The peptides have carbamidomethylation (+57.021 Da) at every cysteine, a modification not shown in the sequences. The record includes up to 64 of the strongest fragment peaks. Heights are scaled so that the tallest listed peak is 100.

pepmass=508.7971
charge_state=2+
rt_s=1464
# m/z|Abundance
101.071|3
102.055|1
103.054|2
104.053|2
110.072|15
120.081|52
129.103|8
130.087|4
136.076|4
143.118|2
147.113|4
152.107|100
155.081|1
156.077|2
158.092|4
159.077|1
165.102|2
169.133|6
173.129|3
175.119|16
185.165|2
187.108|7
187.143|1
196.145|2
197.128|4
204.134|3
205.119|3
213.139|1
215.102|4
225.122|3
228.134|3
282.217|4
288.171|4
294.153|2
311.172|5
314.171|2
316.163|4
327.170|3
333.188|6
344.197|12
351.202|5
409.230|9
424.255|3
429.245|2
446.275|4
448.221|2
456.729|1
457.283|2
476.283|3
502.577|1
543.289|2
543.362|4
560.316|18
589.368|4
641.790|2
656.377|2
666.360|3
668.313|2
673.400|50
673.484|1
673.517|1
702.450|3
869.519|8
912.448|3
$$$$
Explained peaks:
m/z 120.081: imm F
m/z 673.400: y_6
m/z 560.316: y_5
m/z 175.119: y_1
m/z 344.197: b_2
m/z 869.519: y_7
m/z 333.188: y_3
m/z 446.275: y_4
m/z 158.092: y_1-NH3
m/z 316.163: y_3-NH3
m/z 327.170: b_2-NH3
m/z 228.134: int LN
m/z 424.255: int K[Crotonyl]LN
m/z 656.377: y_6-NH3
m/z 543.289: y_5-NH3
m/z 429.245: y_4-NH3
m/z 457.283: b_3
m/z 159.077: int GT
Suggested sequence: FK[Crotonyl]LNLGTR 0.99
Molecular formula: C47H77N13O12
Error: -1.8 ppm
Share of listed intensity explained: 43%
Source protein: DNA-binding dual transcriptional regulator OmpR (ompR, P0AA18)
Species: Escherichia coli
Order not fixed by the main ion series: G6-T7

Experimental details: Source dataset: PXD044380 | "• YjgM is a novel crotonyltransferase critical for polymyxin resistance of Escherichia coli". Taxonomy: Escherichia coli. Sample details: material: whole-cell protein; genotype: wild type; extract: crotonyl-lysine peptide enrichment. Enzyme: trypsin. The mass spectrometer used was Q Exactive, with HCD as the fragmentation method.